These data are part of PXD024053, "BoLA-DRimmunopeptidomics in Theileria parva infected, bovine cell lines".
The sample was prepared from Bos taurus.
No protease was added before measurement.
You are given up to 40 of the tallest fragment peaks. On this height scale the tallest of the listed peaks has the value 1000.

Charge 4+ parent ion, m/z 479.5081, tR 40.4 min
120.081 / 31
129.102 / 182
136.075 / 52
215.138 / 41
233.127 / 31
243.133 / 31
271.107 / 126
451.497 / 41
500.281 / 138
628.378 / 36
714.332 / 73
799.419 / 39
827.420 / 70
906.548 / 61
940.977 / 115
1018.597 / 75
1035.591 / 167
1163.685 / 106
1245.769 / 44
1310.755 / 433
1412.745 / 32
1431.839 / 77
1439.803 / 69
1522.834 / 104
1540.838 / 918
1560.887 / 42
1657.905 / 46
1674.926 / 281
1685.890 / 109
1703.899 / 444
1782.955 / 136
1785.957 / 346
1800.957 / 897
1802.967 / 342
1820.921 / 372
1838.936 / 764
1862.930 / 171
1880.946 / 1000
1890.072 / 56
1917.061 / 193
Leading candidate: NPYTEFKEFSRKQIK
Certainty: 0.99
Modifications: none
Elemental formula: C88H135N23O25
Cleavages seen: 8 of 14
Protein: EF-hand domain-containing protein D2 (EFHD2, A5D7A0)
Order taken from the database: F9-K15
Ions assigned:
120.081 / 31 <imm F>
129.102 / 182 <y1-H2O>
136.075 / 52 <imm Y>
215.138 / 41 <?>
233.127 / 31 <?>
243.133 / 31 <?>
271.107 / 126 <?>
451.497 / 41 <?>
500.281 / 138 <?>
628.378 / 36 <?>
714.332 / 73 <?>
799.419 / 39 <?>
827.420 / 70 <?>
906.548 / 61 <y7>
940.977 / 115 <?>
1018.597 / 75 <?>
1035.591 / 167 <y8>
1163.685 / 106 <y9>
1245.769 / 44 <?>
1310.755 / 433 <y10>
1412.745 / 32 <?>
1431.839 / 77 <?>
1439.803 / 69 <y11>
1522.834 / 104 <y12-H2O>
1540.838 / 918 <y12>
1560.887 / 42 <?>
1657.905 / 46 <?>
1674.926 / 281 <?>
1685.890 / 109 <y13-H2O>
1703.899 / 444 <y13>
1782.955 / 136 <y14-H2O>
1785.957 / 346 <?>
1800.957 / 897 <y14>
1802.967 / 342 <?>
1820.921 / 372 <?>
1838.936 / 764 <?>
1862.930 / 171 <?>
1880.946 / 1000 <?>
1890.072 / 56 <?>
1917.061 / 193 <?>